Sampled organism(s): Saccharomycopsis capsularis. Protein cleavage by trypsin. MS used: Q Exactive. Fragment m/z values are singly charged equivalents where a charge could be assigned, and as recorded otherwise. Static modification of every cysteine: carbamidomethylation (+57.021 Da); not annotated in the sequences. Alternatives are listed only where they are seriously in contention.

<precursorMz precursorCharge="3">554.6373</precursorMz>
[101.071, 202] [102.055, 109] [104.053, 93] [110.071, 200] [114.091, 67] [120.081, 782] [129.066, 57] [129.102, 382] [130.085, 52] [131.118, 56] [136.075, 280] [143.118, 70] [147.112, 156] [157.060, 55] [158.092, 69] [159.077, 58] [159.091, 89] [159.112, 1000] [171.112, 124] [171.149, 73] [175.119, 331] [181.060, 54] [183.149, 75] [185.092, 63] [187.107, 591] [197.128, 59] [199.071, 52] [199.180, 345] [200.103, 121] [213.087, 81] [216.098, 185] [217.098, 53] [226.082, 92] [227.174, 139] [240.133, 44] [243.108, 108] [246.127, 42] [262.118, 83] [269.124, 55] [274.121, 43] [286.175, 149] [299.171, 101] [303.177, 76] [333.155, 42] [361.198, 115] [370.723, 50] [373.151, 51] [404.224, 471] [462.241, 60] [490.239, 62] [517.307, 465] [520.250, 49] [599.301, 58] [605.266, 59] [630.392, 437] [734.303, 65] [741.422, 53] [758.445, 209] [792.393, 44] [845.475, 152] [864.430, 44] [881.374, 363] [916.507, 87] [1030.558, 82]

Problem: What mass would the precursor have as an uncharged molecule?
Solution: (m/z − 1.00728) × 3 = 1660.890 Da.

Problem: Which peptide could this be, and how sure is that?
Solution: SVVAQFNASQLITQR, almost certain

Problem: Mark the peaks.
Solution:
| m/z | ion |
|---|---|
| 175.12 | y(1) +R |
| 303.18 | y(2) +Q |
| 404.22 | y(3) +T |
| 517.31 | y(4) +I |
| 630.39 | y(5) +L |
| 758.45 | y(6) +Q |
| 845.48 | y(7) +S |
| 916.51 | y(8) +A |
| 1030.56 | y(9) +N |
| 187.11 | b(2) +SV |
| 286.18 | b(3) +V |
| 158.09 | y(1)-NH3 |
| 741.42 | y(6)-NH3 |
| 370.72 | y(6)-H2O++ |
| 159.11 | a(2) |
| 143.12 | int. VA-CO |
| 159.08 | int. AS |
| 171.11 | int. VA |
| 199.18 | int. LI-CO |
| 200.10 | int. AQ |
| 216.10 | int. SQ |
| 227.17 | int. LI |
| 262.12 | int. FN |
| 299.17 | int. VAQ |
| 333.16 | int. FNA |
| 101.07 | imm(Q) |
| 120.08 | imm(F) |

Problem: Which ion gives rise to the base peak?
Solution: For m/z 159.112, the assignment is a(2): the first 2 residues (SV), charge 1+, minus CO.

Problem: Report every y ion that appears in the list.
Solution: y1, y2, y3, y4, y5, y6, y7, y8 and y9.